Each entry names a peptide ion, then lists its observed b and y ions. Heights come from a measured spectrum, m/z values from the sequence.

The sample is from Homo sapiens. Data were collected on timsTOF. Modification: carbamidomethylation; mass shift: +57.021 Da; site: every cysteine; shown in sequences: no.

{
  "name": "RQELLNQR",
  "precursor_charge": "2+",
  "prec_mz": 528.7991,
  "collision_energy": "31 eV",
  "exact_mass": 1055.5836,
  "peaks": [[414.210,0.307,"b3"],[417.220,0.307,"y3"],[527.294,0.250,"b4"],[530.305,1.000,"y4"],[640.378,0.266,"b5"],[643.389,0.469,"y5"],[754.421,0.177,"b6"],[772.431,0.562,"y6"],[882.479,0.365,"b7"],[900.490,0.203,"y7"]]
}

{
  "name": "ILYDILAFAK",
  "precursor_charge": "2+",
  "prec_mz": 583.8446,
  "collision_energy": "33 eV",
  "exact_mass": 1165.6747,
  "peaks": [[365.218,0.452,"y3"],[390.239,0.492,"b3"],[436.255,0.427,"y4"],[505.266,0.242,"b4"],[549.340,0.653,"y5"],[618.350,0.371,"b5"],[662.424,0.508,"y6"],[777.451,0.444,"y7"],[940.514,1.000,"y8"],[1053.598,0.460,"y9"]]
}

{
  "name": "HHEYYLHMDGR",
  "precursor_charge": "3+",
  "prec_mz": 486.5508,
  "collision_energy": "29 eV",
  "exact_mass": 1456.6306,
  "peaks": [[275.125,0.371,"b2"],[347.167,0.591,"y3"],[404.168,0.364,"b3"],[422.193,0.803,"b6++"],[446.211,0.523,"y7++"],[478.208,0.606,"y4"],[527.742,0.530,"y8++"],[567.231,1.000,"b4"],[592.264,0.417,"y9++"],[615.267,0.727,"y5"],[660.793,0.500,"y10++"],[728.351,0.583,"y6"],[730.294,0.500,"b5"],[843.378,0.280,"b6"],[891.414,0.348,"y7"],[1054.478,0.386,"y8"]]
}

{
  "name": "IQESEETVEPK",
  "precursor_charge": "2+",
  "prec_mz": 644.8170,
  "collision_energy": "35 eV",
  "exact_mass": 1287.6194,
  "peaks": [[371.193,1.000,"b3"],[373.208,0.877,"y3"],[573.324,0.538,"y5"],[702.367,0.500,"y6"],[918.441,0.094,"y8"],[1047.484,0.688,"y9"]]
}

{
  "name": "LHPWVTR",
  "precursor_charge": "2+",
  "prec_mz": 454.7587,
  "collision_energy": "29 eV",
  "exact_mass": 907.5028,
  "peaks": [[251.150,0.571,"b2"],[276.167,0.385,"y2"],[375.235,0.596,"y3"],[561.314,0.435,"y4"],[658.367,1.000,"y5"],[795.426,0.422,"y6"]]
}

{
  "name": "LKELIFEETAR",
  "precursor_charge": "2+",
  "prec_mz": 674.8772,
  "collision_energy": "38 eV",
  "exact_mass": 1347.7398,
  "peaks": [[242.186,0.091,"b2"],[347.204,0.202,"y3"],[371.229,0.704,"b3"],[476.246,0.494,"y4"],[484.313,0.289,"b4"],[597.397,0.190,"b5"],[605.289,0.373,"y5"],[744.465,0.182,"b6"],[752.357,1.000,"y6"],[865.441,0.278,"y7"],[978.525,0.365,"y8"],[1107.568,0.266,"y9"]]
}

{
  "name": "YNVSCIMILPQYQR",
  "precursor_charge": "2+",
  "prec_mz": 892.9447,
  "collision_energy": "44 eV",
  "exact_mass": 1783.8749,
  "peaks": [[278.114,0.662,"b2"],[377.182,0.281,"b3"],[464.214,0.439,"b4"],[594.299,0.489,"y4"],[691.352,1.000,"y5"],[737.329,0.338,"b6"],[804.436,0.741,"y6"],[868.369,0.288,"b7"],[917.520,0.763,"y7"],[981.453,0.338,"b8"],[1048.561,0.842,"y8"],[1161.645,0.072,"y9"],[1408.708,0.338,"y11"]]
}